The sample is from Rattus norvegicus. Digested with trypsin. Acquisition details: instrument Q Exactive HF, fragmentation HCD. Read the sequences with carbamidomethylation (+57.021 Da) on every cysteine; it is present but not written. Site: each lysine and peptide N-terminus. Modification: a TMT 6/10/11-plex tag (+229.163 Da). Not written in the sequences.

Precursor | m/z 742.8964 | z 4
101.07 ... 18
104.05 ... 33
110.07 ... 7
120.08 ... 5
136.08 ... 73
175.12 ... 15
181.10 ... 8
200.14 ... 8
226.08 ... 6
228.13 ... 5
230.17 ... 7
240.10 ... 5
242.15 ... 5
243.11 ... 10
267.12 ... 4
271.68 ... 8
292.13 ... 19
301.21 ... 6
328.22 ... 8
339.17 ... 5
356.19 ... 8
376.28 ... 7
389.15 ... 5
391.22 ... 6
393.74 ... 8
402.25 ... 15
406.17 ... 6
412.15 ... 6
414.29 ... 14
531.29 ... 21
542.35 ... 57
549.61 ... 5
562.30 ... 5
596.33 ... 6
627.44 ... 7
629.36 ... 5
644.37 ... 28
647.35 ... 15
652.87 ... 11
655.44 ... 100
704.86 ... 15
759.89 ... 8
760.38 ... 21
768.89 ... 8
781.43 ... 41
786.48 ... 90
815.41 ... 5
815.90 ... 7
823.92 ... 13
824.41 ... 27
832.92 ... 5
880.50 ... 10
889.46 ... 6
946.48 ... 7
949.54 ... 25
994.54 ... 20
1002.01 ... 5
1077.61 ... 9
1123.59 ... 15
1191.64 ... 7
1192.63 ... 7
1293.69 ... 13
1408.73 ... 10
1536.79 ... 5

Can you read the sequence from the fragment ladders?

The precursor at m/z 742.8964 with charge 4+ has a neutral mass of 2967.556 Da.

y series, read from the C-terminus, beginning at water plus a proton (19.018):
y1 175.12: +156.10 = R
y3 402.25: +227.13 = a gap, perhaps A + R, or L/I + N, or Q + V
y4 531.29: +129.04 = E
y5 644.37: +113.08 = L/I
y6 781.43: +137.06 = H
y7 880.50: +99.07 = V
y8 994.54: +114.04 = N
y9 1123.59: +129.05 = E
y11 1293.69: +170.10 = a gap, perhaps A + V, or G + L/I
y12 1408.73: +115.04 = D
y13 1536.79: +128.06 = Q
Final y -> MH+: 1431.77 = a stretch of undetermined residues

b ions in order from the N-terminus, measured from a proton (1.007):
b1 301.21: +300.20 = A with the terminal +229.16
b2 414.29: +113.08 = L/I
b3 542.35: +128.06 = Q
b4 655.44: +113.09 = L/I
b5 786.48: +131.04 = M
b6 949.54: +163.06 = Y
b7 1077.61: +128.07 = Q
b8 1191.64: +114.03 = N

Between the cleavages of b 1191.64 and y 1536.79, by the precursor mass: 241.14 = a gap, perhaps L/I + Q

Putting the steps together: ALQLMYQN[241.14 Da]QD[170.10 Da]ENVHLE[227.13 Da]R. This is not a full sequence. L is written for L/I.

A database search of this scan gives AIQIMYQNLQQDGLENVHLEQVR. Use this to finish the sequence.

LQ accounts for the 241.14 gap (calc. 241.143).
GL accounts for the 170.10 gap (calc. 170.106).
QV accounts for the 227.13 gap (calc. 227.127).
Its calculated mass is 2967.544 Da, and the precursor gives 2967.556.

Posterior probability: 0.99
Ions assigned: Q immonium (101.07) | M immonium (104.05) | H immonium (110.07) | Y immonium (136.08) | y1 (175.12) | internal NL-28 (200.14) | internal NL (228.13) | cleaved tag (230.17) | internal IQ (242.15) | internal QN (243.11) | internal YQ (292.13) | b1 (301.21) | internal QNL (356.19) | y6(2+) (391.22) | y3 (402.25) | internal YQN (406.17) | b2 (414.29) | y4 (531.29) | b3 (542.35) | y9(2+) (562.30) | a4 (627.44) | y5 (644.37) | y11(2+) (647.35) | b4 (655.44) | y12(2+) (704.86) | y13-18(2+) (759.89) | y13-17(2+) (760.38) | y13(2+) (768.89) | y6 (781.43) | b5 (786.48) | y14-18(2+) (823.92) | y14-17(2+) (824.41) | y14(2+) (832.92) | y7 (880.50) | y15(2+) (889.46) | y16(2+) (946.48) | b6 (949.54) | y8 (994.54) | y17-17(2+) (1002.01) | b7 (1077.61) | y9 (1123.59) | b8 (1191.64) | b8 M+1 (1192.63) | y11 (1293.69) | y12 (1408.73) | y13 (1536.79)